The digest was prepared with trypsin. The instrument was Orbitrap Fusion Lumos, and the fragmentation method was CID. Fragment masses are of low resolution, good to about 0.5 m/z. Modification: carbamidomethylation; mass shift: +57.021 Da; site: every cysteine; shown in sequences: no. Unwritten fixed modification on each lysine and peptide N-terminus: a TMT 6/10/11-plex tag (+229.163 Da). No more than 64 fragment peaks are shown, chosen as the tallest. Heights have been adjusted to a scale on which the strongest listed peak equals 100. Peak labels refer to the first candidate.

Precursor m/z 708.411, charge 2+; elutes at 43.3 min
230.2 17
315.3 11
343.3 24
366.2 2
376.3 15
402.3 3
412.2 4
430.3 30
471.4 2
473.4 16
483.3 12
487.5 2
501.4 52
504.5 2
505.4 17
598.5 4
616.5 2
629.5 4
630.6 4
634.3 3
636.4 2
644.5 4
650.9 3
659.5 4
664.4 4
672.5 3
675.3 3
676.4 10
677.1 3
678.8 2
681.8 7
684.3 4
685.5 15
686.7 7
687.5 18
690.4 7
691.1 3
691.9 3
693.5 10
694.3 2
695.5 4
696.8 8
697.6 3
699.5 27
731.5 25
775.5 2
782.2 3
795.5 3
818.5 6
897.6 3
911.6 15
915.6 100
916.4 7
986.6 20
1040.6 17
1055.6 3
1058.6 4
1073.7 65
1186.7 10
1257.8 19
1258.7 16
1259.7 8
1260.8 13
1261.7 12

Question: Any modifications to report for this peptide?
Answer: Negative.

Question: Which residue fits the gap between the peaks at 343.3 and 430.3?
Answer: Observed 87.0, residue mass 87.0, matched to serine (S).

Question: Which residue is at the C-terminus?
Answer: That is lysine (K).

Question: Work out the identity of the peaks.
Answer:
915.6	y6
1073.7	y8
501.4	b3
430.3	b2
699.5	precursor-H2O^2
731.5	y4
343.3	b1
986.6	y7
505.4	y2
1040.6	b8
473.4	a3
685.5	b5
376.3	y1
911.6	b7
483.3	b3-H2O
315.3	a1
916.4	y6+i
818.5	y5
598.5	b4
897.6	y6-H2O
634.3	y3
402.3	a2
1055.6	y8-H2O
366.2	y4^2
487.5	y2-H2O
616.5	y3-H2O

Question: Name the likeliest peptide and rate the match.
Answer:
#1 ISAPSPEEK - 0.99

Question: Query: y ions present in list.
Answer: y1, y2, y3, y4, y5, y6, y7 and y8.

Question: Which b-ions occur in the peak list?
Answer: b1, b2, b3, b4, b5, b7 and b8.

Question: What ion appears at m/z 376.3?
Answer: The annotation at m/z 376.3 is y1, which stands for the last residue (K), charge 1+.